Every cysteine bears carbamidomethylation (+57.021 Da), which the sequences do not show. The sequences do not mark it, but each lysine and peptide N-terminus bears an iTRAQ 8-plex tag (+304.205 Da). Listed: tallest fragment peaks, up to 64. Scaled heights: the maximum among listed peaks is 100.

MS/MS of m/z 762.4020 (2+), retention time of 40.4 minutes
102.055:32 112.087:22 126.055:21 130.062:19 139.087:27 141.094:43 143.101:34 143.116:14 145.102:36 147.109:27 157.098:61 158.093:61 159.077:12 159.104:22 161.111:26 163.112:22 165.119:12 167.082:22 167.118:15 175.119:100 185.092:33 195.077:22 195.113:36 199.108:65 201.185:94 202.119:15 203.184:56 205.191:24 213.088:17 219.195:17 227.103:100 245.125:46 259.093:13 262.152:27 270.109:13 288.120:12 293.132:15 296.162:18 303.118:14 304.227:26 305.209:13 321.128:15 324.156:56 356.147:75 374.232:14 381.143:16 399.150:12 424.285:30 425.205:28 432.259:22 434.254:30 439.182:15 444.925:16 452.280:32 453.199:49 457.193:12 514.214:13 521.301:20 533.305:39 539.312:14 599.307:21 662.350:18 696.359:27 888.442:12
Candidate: FSPPEETGLSR
Certainty: firm, 99%
PTMs: only the fixed ones | Molecular formula: C60[13C]7H106N17[15N]O22 | Share of listed intensity explained: 38% | Bond coverage: 8 of 10 | Neutral mass: 1522.789 Da | Stretches of unproven order: P4-E5, G8-L9
Peak identities:
- immonium E, 102.055
- immonium R-NH3, 112.087
- y1-NH3, 158.093
- y1, 175.119
- y2-NH3, 245.125
- y2, 262.152
- int(ETG-H2O), 270.109
- int(ETG), 288.120
- cleaved tag, 305.209
- int(PPE), 324.156
- int(PEE), 356.147
- a1, 424.285
- y4, 432.259
- b1, 452.280
- int(PPEE), 453.199
- int(PEET), 457.193
- int(PEETG), 514.214
- b2-H2O, 521.301
- y5, 533.305
- b2, 539.312
- y6, 662.350
- y8, 888.442

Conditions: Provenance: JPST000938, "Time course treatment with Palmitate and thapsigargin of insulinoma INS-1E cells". Organism(s): Rattus rattus. Sample details: material: INS-1E insulinoma cells; strain: INS-1E. Proteins were digested with trypsin. Fragmentation: HCD; instrument: LTQ Orbitrap Velos.